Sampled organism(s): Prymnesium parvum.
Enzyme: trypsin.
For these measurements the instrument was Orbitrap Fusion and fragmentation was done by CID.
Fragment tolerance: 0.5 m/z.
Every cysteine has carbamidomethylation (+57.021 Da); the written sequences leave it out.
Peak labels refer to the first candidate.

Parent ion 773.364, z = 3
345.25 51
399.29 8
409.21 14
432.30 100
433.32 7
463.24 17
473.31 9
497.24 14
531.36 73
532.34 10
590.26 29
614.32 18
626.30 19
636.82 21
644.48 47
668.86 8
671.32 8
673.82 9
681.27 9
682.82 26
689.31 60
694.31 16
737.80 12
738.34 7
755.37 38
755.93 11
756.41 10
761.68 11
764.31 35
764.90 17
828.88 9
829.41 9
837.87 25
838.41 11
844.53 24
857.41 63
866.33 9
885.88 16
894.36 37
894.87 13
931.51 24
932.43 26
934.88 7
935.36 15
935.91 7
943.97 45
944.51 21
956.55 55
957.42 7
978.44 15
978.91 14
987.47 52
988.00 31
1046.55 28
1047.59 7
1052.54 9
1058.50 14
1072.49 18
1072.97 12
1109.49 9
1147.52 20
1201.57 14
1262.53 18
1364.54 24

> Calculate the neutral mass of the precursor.
The value is 2317.070 Da, the product of (m/z − 1.00728) and 3.

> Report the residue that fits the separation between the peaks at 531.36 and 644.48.
The match is leucine or isoleucine (L/I): gap 113.12, residue mass 113.08.

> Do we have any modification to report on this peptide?
No, none to report.

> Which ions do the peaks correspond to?
- 345.25: y3
- 432.30: y4
- 531.36: y5
- 644.48: y6
- 844.53: y8
- 931.51: y9
- 1046.55: y10
- 673.82: y19+++
- 1058.50: y20++
- 681.27: b6
- 1052.54: b10
- 1109.49: b11
- 636.82: b12++
- 694.31: b13++
- 737.80: b14++
- 837.87: b16++
- 894.36: b17++
- 943.97: b18++
- 987.47: b19++
- 1072.49: b21++
- 764.31: b15-H2O++
- 828.88: b16-H2O++
- 934.88: b18-H2O++
- 978.44: b19-H2O++
- 433.32: y4 13C
- 532.34: y5 13C
- 1047.59: y10 13C

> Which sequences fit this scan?
AMPMHIADNAGYDSAELVSGLR
Certainty: 0.99

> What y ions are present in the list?
y3, y4, y5, y6, y8, y9, y10, y19 and y20.